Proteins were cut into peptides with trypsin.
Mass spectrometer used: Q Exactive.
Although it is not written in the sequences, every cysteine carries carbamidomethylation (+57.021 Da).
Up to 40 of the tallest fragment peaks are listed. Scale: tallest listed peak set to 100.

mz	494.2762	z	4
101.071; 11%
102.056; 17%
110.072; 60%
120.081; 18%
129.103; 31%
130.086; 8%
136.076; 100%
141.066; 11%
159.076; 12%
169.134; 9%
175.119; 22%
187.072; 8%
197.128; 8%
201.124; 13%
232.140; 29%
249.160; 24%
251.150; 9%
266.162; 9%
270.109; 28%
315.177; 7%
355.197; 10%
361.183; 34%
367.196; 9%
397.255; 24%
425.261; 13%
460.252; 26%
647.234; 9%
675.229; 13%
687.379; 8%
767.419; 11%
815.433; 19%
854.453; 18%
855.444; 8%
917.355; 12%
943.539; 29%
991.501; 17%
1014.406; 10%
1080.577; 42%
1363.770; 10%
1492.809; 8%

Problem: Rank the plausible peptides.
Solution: VPGDIEGLIHKQNLVEGR
Match confidence: 0.99

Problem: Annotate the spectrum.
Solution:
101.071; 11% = immonium Q
102.056; 17% = immonium E
110.072; 60% = immonium H
120.081; 18% = ?
129.103; 31% = ?
130.086; 8% = ?
136.076; 100% = ?
141.066; 11% = ?
159.076; 12% = internal EG-CO
169.134; 9% = a2
175.119; 22% = y1
187.072; 8% = internal EG
197.128; 8% = b2
201.124; 13% = ?
232.140; 29% = y2
249.160; 24% = ?
251.150; 9% = internal IH
266.162; 9% = internal HK
270.109; 28% = internal PGD
315.177; 7% = y8+++
355.197; 10% = ?
361.183; 34% = y3
367.196; 9% = ?
397.255; 24% = ?
425.261; 13% = ?
460.252; 26% = y4
647.234; 9% = ?
675.229; 13% = ?
687.379; 8% = y6
767.419; 11% = ?
815.433; 19% = y7
854.453; 18% = ?
855.444; 8% = ?
917.355; 12% = ?
943.539; 29% = y8
991.501; 17% = ?
1014.406; 10% = ?
1080.577; 42% = y9
1363.770; 10% = y12
1492.809; 8% = y13

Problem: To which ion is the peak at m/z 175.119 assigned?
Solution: Ion: y1. m/z: 175.119. Corresponds to the last residue (R), charge 1+.

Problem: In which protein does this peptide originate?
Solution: Cytidylate kinase (rpsA, A0A0B7GP67, Treponema phagedenis), residues 712 to 729.

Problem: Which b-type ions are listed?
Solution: b2.

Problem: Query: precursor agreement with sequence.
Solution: Against the calculated m/z of 494.2746, the error is +3.2 ppm.